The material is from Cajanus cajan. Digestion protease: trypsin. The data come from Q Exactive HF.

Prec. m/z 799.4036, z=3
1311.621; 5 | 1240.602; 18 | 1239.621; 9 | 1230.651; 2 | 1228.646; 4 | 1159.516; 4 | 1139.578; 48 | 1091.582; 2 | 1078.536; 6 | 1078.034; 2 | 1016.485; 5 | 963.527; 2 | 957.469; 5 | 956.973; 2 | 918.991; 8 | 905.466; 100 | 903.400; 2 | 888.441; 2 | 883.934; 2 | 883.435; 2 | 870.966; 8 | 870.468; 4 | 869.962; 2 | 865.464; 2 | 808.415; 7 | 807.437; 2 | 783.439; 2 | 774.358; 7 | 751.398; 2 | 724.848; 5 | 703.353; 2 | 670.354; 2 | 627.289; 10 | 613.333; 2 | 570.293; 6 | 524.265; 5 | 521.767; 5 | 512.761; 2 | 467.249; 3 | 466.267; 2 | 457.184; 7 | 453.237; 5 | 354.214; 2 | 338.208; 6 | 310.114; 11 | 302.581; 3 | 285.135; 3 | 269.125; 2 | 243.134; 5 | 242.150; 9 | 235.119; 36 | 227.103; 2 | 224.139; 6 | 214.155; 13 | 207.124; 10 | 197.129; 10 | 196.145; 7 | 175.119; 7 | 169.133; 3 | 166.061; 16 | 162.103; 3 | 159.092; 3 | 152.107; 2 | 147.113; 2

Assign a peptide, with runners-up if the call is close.
QLLEFGLFHGDPHPGNIFAMR, 99%

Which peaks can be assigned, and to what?
y1+: 175.119
int. PH-CO: 207.124
a2+: 214.155
b2-H2O+: 224.139
int. PH: 235.119
b2+: 242.150
int. LE: 243.134
int. PGN: 269.125
int. FH: 285.135
int. HGD: 310.114
b3-NH3+: 338.208
y8++: 453.237
int. FHGD: 457.184
b4-H2O+: 466.267
b4-NH3+: 467.249
y9++: 521.767
y4+: 524.265
y10++: 570.293
b5-H2O+: 613.333
b6-H2O+: 670.354
y13++: 724.848
y6+: 751.398
b7-H2O+: 783.439
y7+: 808.415
y16++: 883.435
y16++ M+1: 883.934
y8-NH3+: 888.441
y8+: 905.466
y17++: 956.973
y19++: 1078.034
y10+: 1139.578
b11-H2O+: 1239.621
b11-NH3+: 1240.602
y12+: 1311.621